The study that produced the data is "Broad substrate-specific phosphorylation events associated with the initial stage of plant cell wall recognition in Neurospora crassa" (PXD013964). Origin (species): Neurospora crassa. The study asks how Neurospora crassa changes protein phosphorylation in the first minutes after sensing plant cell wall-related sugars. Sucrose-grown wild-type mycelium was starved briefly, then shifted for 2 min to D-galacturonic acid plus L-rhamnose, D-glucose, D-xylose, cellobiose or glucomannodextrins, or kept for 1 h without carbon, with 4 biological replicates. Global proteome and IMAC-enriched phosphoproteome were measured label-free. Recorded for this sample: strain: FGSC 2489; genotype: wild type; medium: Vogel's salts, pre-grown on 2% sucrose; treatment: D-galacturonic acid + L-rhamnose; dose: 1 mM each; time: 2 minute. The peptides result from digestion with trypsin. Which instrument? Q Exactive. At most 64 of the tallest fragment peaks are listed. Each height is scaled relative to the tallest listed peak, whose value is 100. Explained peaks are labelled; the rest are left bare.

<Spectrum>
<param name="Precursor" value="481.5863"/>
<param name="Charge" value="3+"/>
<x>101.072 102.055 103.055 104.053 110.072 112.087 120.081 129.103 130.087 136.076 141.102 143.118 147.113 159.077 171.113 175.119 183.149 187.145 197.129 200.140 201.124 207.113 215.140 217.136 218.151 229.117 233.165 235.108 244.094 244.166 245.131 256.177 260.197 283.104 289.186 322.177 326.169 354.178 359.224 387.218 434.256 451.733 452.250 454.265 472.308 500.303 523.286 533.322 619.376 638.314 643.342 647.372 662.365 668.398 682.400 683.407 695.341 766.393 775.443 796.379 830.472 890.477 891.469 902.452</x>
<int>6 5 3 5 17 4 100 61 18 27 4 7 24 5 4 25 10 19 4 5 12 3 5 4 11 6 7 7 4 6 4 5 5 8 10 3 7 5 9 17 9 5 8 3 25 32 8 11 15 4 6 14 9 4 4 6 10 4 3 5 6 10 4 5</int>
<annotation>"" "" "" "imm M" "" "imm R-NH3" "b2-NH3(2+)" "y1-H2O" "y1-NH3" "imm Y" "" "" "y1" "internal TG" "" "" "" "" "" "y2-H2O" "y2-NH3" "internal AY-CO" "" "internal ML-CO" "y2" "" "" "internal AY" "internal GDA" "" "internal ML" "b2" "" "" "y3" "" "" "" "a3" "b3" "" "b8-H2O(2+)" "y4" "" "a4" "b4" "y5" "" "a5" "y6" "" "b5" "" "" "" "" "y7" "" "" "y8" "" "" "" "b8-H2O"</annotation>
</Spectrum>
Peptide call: RVMLFTGDAYAAK
Match confidence: secure
Other candidates: none
PTMs: none
Molecular formula: C65H103N17O18S
Theoretical neutral mass: 1441.7388 Da
Intensity explained: 66%
Cleavages seen: 11 of 12
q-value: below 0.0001
Species: Neurospora crassa
Measured neutral mass: 1441.737 Da